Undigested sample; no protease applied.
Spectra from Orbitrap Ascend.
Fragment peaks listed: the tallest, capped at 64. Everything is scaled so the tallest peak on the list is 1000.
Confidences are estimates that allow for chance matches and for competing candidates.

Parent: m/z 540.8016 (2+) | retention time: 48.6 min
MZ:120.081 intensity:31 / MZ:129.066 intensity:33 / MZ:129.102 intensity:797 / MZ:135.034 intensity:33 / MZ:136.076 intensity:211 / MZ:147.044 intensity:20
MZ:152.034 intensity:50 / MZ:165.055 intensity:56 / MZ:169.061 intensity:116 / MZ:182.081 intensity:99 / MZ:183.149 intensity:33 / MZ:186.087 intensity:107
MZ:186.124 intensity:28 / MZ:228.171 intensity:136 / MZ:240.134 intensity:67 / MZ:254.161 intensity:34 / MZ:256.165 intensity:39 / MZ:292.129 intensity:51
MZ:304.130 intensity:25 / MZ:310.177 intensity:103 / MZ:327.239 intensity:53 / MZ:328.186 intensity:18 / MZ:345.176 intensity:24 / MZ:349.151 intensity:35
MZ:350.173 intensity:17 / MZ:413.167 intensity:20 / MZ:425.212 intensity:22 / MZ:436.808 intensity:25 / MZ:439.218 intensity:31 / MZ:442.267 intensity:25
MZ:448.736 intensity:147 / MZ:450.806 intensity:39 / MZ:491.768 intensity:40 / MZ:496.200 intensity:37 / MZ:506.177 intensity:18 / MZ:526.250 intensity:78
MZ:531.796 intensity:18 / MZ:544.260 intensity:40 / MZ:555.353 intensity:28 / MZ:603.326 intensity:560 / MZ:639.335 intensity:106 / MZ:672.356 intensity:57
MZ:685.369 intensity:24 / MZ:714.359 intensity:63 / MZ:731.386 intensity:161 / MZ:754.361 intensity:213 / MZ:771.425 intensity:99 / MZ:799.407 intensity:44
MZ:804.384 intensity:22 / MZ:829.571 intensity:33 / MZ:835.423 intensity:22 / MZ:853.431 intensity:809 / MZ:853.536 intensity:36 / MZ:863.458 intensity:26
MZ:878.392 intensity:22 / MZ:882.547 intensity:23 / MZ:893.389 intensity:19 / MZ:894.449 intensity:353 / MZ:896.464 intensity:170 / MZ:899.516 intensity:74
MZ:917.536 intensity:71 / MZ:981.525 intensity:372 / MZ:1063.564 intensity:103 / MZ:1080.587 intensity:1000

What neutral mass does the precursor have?
Neutral mass = 2 × (m/z − 1.00728) = 1079.589 Da.

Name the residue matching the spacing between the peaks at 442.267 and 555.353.
The gap amounts to 113.086; the matching residue is leucine or isoleucine (L/I) at residue mass 113.084.

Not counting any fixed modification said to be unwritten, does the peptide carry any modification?
None to report.

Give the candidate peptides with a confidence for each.
VKVDLSEKY [firm, 99%]

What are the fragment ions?
- Y immonium, 136.08
- y1, 182.08
- b2, 228.17
- y2, 310.18
- b3, 327.24
- internal-VDL, 328.19
- internal-SEK, 345.18
- y3, 439.22
- b4, 442.27
- y4, 526.25
- p-H2O++, 531.80
- b5, 555.35
- y5, 639.34
- y6, 754.36
- b7, 771.43
- y7-H2O, 835.42
- y7, 853.43
- b8, 899.52
- y8, 981.53
- p, 1080.59
Another precursor seems to contribute: GQYQPRPSF, 2+, precursor 540.27. Ions: b2 186.09, b3 349.15, y3 350.17, y5 603.33, y6 731.39, y7 894.45